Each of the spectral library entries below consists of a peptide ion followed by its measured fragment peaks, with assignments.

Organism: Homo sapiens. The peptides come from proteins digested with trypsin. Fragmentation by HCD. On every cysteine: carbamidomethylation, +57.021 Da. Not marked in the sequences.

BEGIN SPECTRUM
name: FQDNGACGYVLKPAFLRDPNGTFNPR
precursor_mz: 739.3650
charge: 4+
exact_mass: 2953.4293
|| ProductMz || Relative || Ion ||
|| 120.081 || 100 || immonium F ||
|| 129.102 || 29 ||  ||
|| 136.076 || 9 || immonium Y ||
|| 165.102 || 33 ||  ||
|| 184.071 || 4 ||  ||
|| 202.082 || 4 || int(DN-CO) ||
|| 218.059 || 3 || int(CG) ||
|| 230.077 || 13 || int(DN) ||
|| 238.596 || 2 ||  ||
|| 242.081 || 5 ||  ||
|| 242.186 || 7 || int(LK) ||
|| 244.092 || 5 || int(QD) ||
|| 251.102 || 3 ||  ||
|| 259.107 || 8 || b2-NH3 ||
|| 272.171 || 5 || y2 ||
|| 276.134 || 21 || b2 ||
|| 287.099 || 13 || int(DNG) ||
|| 295.103 || 3 ||  ||
|| 320.160 || 5 || int(GYV) ||
|| 340.125 || 2 ||  ||
|| 341.109 || 9 ||  ||
|| 346.116 || 4 || int(GACG) ||
|| 353.127 || 4 ||  ||
|| 358.136 || 3 || int(QDN) ||
|| 374.132 || 3 || b3-NH3 ||
|| 381.122 || 11 || int(CGY) ||
|| 398.129 || 7 ||  ||
|| 419.191 || 3 ||  ||
|| 469.166 || 5 ||  ||
|| 480.190 || 5 || int(CGYV) ||
|| 585.348 || 4 || int(PAFLR) ||
|| 651.725 || 3 ||  ||
|| 700.374 || 6 || int(PAFLRD) ||
|| 702.712 || 4 ||  ||
|| 717.364 || 8 || y12++ ||
|| 752.882 || 4 || y13++ ||
|| 774.728 || 7 || y20+++ ||
|| 799.076 || 3 ||  ||
|| 801.412 || 83 || y14++ ||
|| 817.415 || 3 || y22+++ ||
|| 820.297 || 3 ||  ||
|| 830.437 || 11 ||  ||
|| 834.941 || 3 ||  ||
|| 865.460 || 17 || y15++ ||
|| 884.677 || 2 ||  ||
|| 886.493 || 6 ||  ||
|| 902.446 || 28 || y8 ||
|| 921.999 || 23 || y16++ ||
|| 941.549 || 4 ||  ||
|| 971.536 || 15 || y17++ ||
|| 1015.533 || 4 ||  ||
|| 1017.462 || 5 || y9 ||
|| 1053.061 || 8 || y18++ ||
|| 1059.571 || 3 ||  ||
|| 1072.545 || 2 ||  ||
|| 1081.577 || 15 || y19++ ||
|| 1125.370 || 2 ||  ||
|| 1129.570 || 2 ||  ||
|| 1155.994 || 2 ||  ||
|| 1161.595 || 13 || y20++ ||
|| 1197.593 || 3 ||  ||
|| 1215.153 || 3 ||  ||
|| 1635.516 || 3 ||  ||
|| 1726.192 || 4 ||  ||
END SPECTRUM
Confidence in the match: 99%

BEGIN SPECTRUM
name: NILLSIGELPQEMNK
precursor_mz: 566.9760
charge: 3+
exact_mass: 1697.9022
|| ProductMz || Relative || Ion ||
|| 102.055 || 11 || immonium E ||
|| 115.087 || 5 ||  ||
|| 120.081 || 5 ||  ||
|| 129.102 || 16 || y1-H2O ||
|| 130.086 || 4 || y1-NH3 ||
|| 141.102 || 5 ||  ||
|| 147.113 || 7 || y1 ||
|| 155.118 || 11 ||  ||
|| 170.045 || 4 ||  ||
|| 173.128 || 11 || int(LS-CO) ||
|| 183.113 || 10 || int(LS-H2O) ||
|| 187.071 || 16 || int(GE) ||
|| 198.123 || 4 || int(PQ-CO) ||
|| 199.180 || 9 || int(IL-CO) ||
|| 200.139 || 66 || a2 ||
|| 201.124 || 7 || int(LS) ||
|| 226.118 || 28 || int(PQ) ||
|| 227.175 || 8 || int(IL) ||
|| 228.134 || 36 || b2 ||
|| 244.128 || 4 || y2-NH3 ||
|| 261.155 || 9 || y2 ||
|| 296.197 || 12 || int(LLS-H2O) ||
|| 297.154 || 4 ||  ||
|| 300.155 || 8 || int(IGE) ||
|| 314.206 || 6 || int(LLS) ||
|| 341.218 || 33 || b3 ||
|| 355.161 || 24 || int(PQE) ||
|| 365.166 || 7 || y6-NH3++ ||
|| 369.176 || 5 ||  ||
|| 373.678 || 47 || y6++ ||
|| 387.186 || 3 || int(SIGE) ||
|| 392.196 || 10 || y3 ||
|| 409.280 || 4 ||  ||
|| 410.240 || 7 ||  ||
|| 430.220 || 4 || y7++ ||
|| 454.306 || 7 || b4 ||
|| 482.257 || 6 ||  ||
|| 486.204 || 10 || int(PQEM) ||
|| 500.272 || 4 ||  ||
|| 503.230 || 5 || y4-H2O ||
|| 521.239 || 15 || y4 ||
|| 523.322 || 12 || b5-H2O ||
|| 524.315 || 4 ||  ||
|| 541.335 || 7 || b5 ||
|| 595.344 || 4 ||  ||
|| 596.299 || 5 ||  ||
|| 600.247 || 6 || int(PQEMN) ||
|| 601.231 || 6 ||  ||
|| 631.287 || 4 || y5-H2O ||
|| 632.271 || 8 || y5-NH3 ||
|| 636.409 || 5 || b6-H2O ||
|| 649.296 || 9 || y5 ||
|| 694.414 || 4 || b7-NH3 ||
|| 709.386 || 5 ||  ||
|| 711.312 || 4 ||  ||
|| 711.433 || 3 || b7 ||
|| 728.338 || 4 || y6-H2O ||
|| 729.328 || 7 || y6-NH3 ||
|| 746.349 || 100 || y6 ||
|| 822.471 || 3 || b8-H2O ||
|| 840.481 || 4 || b8 ||
|| 859.434 || 9 || y7 ||
|| 1045.496 || 12 || y9 ||
|| 1245.610 || 4 || y11 ||
END SPECTRUM
Confidence in the match: 99%

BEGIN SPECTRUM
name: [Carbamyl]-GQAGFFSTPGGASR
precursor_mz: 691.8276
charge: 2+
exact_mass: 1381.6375
|| ProductMz || Relative || Ion ||
|| 101.071 || 13 || immonium Q ||
|| 102.056 || 14 ||  ||
|| 120.081 || 30 || immonium F ||
|| 136.076 || 16 ||  ||
|| 155.127 || 17 ||  ||
|| 167.082 || 9 ||  ||
|| 171.113 || 13 ||  ||
|| 183.122 || 12 ||  ||
|| 186.088 || 47 || int(GGA) ||
|| 187.071 || 17 ||  ||
|| 207.077 || 11 ||  ||
|| 215.085 || 10 ||  ||
|| 226.164 || 17 ||  ||
|| 229.093 || 84 || b2 ||
|| 230.114 || 13 ||  ||
|| 233.096 || 11 ||  ||
|| 242.150 || 18 ||  ||
|| 243.080 || 35 ||  ||
|| 254.150 || 9 ||  ||
|| 261.090 || 27 ||  ||
|| 276.134 || 15 || int(AGF) ||
|| 282.191 || 12 ||  ||
|| 285.159 || 47 ||  ||
|| 294.145 || 20 ||  ||
|| 300.131 || 71 || b3 ||
|| 300.155 || 20 ||  ||
|| 320.161 || 59 ||  ||
|| 330.167 || 12 ||  ||
|| 341.220 || 10 ||  ||
|| 357.152 || 100 || b4 ||
|| 372.124 || 12 ||  ||
|| 373.233 || 38 ||  ||
|| 390.134 || 11 ||  ||
|| 398.240 || 23 ||  ||
|| 407.230 || 11 ||  ||
|| 410.158 || 10 ||  ||
|| 429.145 || 55 ||  ||
|| 429.199 || 14 ||  ||
|| 429.260 || 9 ||  ||
|| 431.252 || 13 ||  ||
|| 446.234 || 28 ||  ||
|| 447.155 || 20 ||  ||
|| 467.231 || 29 ||  ||
|| 486.319 || 12 ||  ||
|| 504.221 || 33 || b5 ||
|| 514.235 || 11 ||  ||
|| 532.243 || 37 ||  ||
|| 541.595 || 11 ||  ||
|| 542.227 || 13 ||  ||
|| 544.284 || 70 || y6 ||
|| 553.780 || 18 ||  ||
|| 560.239 || 35 ||  ||
|| 601.244 || 11 ||  ||
|| 609.754 || 29 ||  ||
|| 645.330 || 29 || y7 ||
|| 649.381 || 61 ||  ||
|| 675.357 || 20 ||  ||
|| 732.364 || 67 || y8 ||
|| 853.515 || 32 ||  ||
|| 861.530 || 30 ||  ||
|| 879.433 || 92 || y9 ||
|| 1026.503 || 28 || y10 ||
|| 1083.522 || 59 || y11 ||
|| 1154.560 || 20 || y12 ||
END SPECTRUM
Confidence in the match: 99%

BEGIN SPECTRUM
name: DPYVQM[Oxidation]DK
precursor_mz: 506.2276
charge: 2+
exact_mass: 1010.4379
|| ProductMz || Relative || Ion ||
|| 110.072 || 6 ||  ||
|| 120.081 || 11 ||  ||
|| 129.103 || 27 || y1-H2O ||
|| 130.087 || 14 || y1-NH3 ||
|| 136.076 || 65 || immonium Y ||
|| 147.114 || 25 || y1 ||
|| 167.081 || 10 ||  ||
|| 175.120 || 13 ||  ||
|| 183.150 || 4 ||  ||
|| 185.093 || 50 || a2 ||
|| 195.077 || 4 || b2-H2O ||
|| 196.061 || 4 ||  ||
|| 201.124 || 4 ||  ||
|| 204.136 || 9 ||  ||
|| 213.087 || 24 || b2 ||
|| 226.120 || 4 ||  ||
|| 227.089 || 6 ||  ||
|| 228.135 || 5 || int(VQ) ||
|| 233.130 || 13 || int(PY-CO) ||
|| 235.145 || 13 ||  ||
|| 244.130 || 13 || y2-H2O ||
|| 261.126 || 6 || int(PY) ||
|| 262.143 || 4 || y2 ||
|| 271.108 || 11 ||  ||
|| 275.173 || 4 ||  ||
|| 284.010 || 12 ||  ||
|| 288.204 || 13 ||  ||
|| 299.064 || 5 ||  ||
|| 299.103 || 6 ||  ||
|| 301.063 || 5 ||  ||
|| 315.204 || 6 ||  ||
|| 322.192 || 4 ||  ||
|| 341.114 || 6 ||  ||
|| 345.178 || 4 || y3-CH4SO ||
|| 376.151 || 23 || b3 ||
|| 409.179 || 19 || y3 ||
|| 418.996 || 10 ||  ||
|| 434.239 || 4 ||  ||
|| 440.775 || 10 ||  ||
|| 448.715 || 28 || y7++ ||
|| 453.915 || 4 ||  ||
|| 455.230 || 4 ||  ||
|| 456.213 || 11 ||  ||
|| 464.959 || 100 ||  ||
|| 465.956 || 16 ||  ||
|| 472.281 || 6 ||  ||
|| 473.238 || 6 || y4-CH4SO ||
|| 474.956 || 4 ||  ||
|| 488.710 || 5 ||  ||
|| 496.292 || 6 ||  ||
|| 496.987 || 11 ||  ||
|| 497.273 || 4 ||  ||
|| 514.308 || 5 ||  ||
|| 519.226 || 18 || y4-H2O ||
|| 520.210 || 19 || y4-NH3 ||
|| 537.235 || 24 || y4 ||
|| 572.308 || 32 || y5-CH4SO ||
|| 606.293 || 4 ||  ||
|| 636.303 || 58 || y5 ||
|| 643.376 || 9 ||  ||
|| 708.881 || 5 ||  ||
|| 735.373 || 33 || y6-CH4SO ||
|| 736.367 || 11 ||  ||
|| 799.370 || 49 || y6 ||
END SPECTRUM
Confidence in the match: 99%

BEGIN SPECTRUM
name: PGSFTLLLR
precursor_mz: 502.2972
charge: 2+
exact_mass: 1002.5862
|| ProductMz || Relative || Ion ||
|| 110.474 || 2 ||  ||
|| 116.070 || 2 ||  ||
|| 120.080 || 19 || immonium F ||
|| 120.087 || 2 ||  ||
|| 127.086 || 25 || a2 ||
|| 140.454 || 1 ||  ||
|| 144.080 || 1 ||  ||
|| 145.060 || 2 || int(GS) ||
|| 149.044 || 5 ||  ||
|| 155.081 || 74 || b2 ||
|| 158.092 || 2 || y1-NH3 ||
|| 166.086 || 2 ||  ||
|| 173.092 || 2 ||  ||
|| 175.118 || 40 || y1 ||
|| 199.178 || 3 || int(LL-CO) ||
|| 205.409 || 2 ||  ||
|| 207.111 || 4 ||  ||
|| 214.117 || 3 || a3 ||
|| 215.137 || 2 || int(TL) ||
|| 224.101 || 10 || b3-H2O ||
|| 227.175 || 3 || int(LL) ||
|| 228.566 || 2 ||  ||
|| 242.112 || 34 || b3 ||
|| 249.123 || 2 || int(FT) ||
|| 271.174 || 3 || y2-NH3 ||
|| 281.049 || 10 ||  ||
|| 288.201 || 14 || y2 ||
|| 299.060 || 21 ||  ||
|| 318.143 || 3 ||  ||
|| 328.218 || 2 || int(TLL) ||
|| 343.173 || 5 ||  ||
|| 361.184 || 12 ||  ||
|| 371.169 || 3 || b4-H2O ||
|| 384.259 || 3 || y3-NH3 ||
|| 401.284 || 20 || y3 ||
|| 415.035 || 3 ||  ||
|| 514.368 || 23 || y4 ||
|| 576.944 || 2 ||  ||
|| 615.415 || 44 || y5 ||
|| 762.483 || 25 || y6 ||
|| 849.513 || 43 || y7 ||
|| 888.523 || 14 || y8-H2O ||
|| 906.534 || 100 || y8 ||
|| 971.388 || 3 ||  ||
END SPECTRUM
Confidence in the match: 99%

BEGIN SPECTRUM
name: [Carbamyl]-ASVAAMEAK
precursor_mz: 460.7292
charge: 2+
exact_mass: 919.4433
|| ProductMz || Relative || Ion ||
|| 101.071 || 8 ||  ||
|| 104.053 || 8 || immonium M ||
|| 114.055 || 26 ||  ||
|| 115.051 || 47 || b1 ||
|| 115.087 || 5 ||  ||
|| 129.102 || 15 || y1-H2O ||
|| 130.086 || 6 || y1-NH3 ||
|| 137.104 || 5 ||  ||
|| 137.117 || 11 ||  ||
|| 141.066 || 5 ||  ||
|| 147.113 || 16 || y1 ||
|| 155.127 || 10 ||  ||
|| 159.076 || 19 ||  ||
|| 159.113 || 11 || int(SV-CO) ||
|| 171.113 || 6 || int(VA) ||
|| 173.129 || 6 ||  ||
|| 174.087 || 5 || a2 ||
|| 184.072 || 15 || b2-H2O ||
|| 186.087 || 6 ||  ||
|| 187.071 || 20 ||  ||
|| 187.108 || 7 || int(SV) ||
|| 201.123 || 5 || y2-NH3 ||
|| 202.082 || 32 || b2 ||
|| 212.149 || 8 ||  ||
|| 218.150 || 23 || y2 ||
|| 226.119 || 12 ||  ||
|| 229.082 || 35 ||  ||
|| 240.134 || 11 || int(SVA-H2O) ||
|| 247.111 || 9 ||  ||
|| 248.114 || 9 ||  ||
|| 255.145 || 17 ||  ||
|| 258.145 || 7 || int(SVA) ||
|| 269.170 || 7 ||  ||
|| 272.124 || 16 ||  ||
|| 273.156 || 7 || a3 ||
|| 275.676 || 6 ||  ||
|| 283.140 || 27 || b3-H2O ||
|| 300.119 || 56 ||  ||
|| 301.150 || 20 || b3 ||
|| 312.155 || 7 ||  ||
|| 325.233 || 14 ||  ||
|| 329.181 || 9 || y3-H2O ||
|| 332.128 || 6 || int(AME) ||
|| 339.202 || 7 ||  ||
|| 347.192 || 9 || y3 ||
|| 360.192 || 5 || y7++ ||
|| 371.156 || 7 ||  ||
|| 372.188 || 10 || b4 ||
|| 403.165 || 8 || int(AAME) ||
|| 430.221 || 8 ||  ||
|| 469.286 || 9 ||  ||
|| 478.233 || 16 || y4 ||
|| 549.271 || 39 || y5 ||
|| 549.335 || 5 ||  ||
|| 550.344 || 71 ||  ||
|| 566.303 || 6 ||  ||
|| 583.329 || 12 ||  ||
|| 620.307 || 100 || y6 ||
|| 621.381 || 29 ||  ||
|| 632.363 || 5 ||  ||
|| 692.418 || 13 ||  ||
|| 719.376 || 23 || y7 ||
|| 806.407 || 32 || y8 ||
|| 807.436 || 8 ||  ||
END SPECTRUM
Confidence in the match: 99%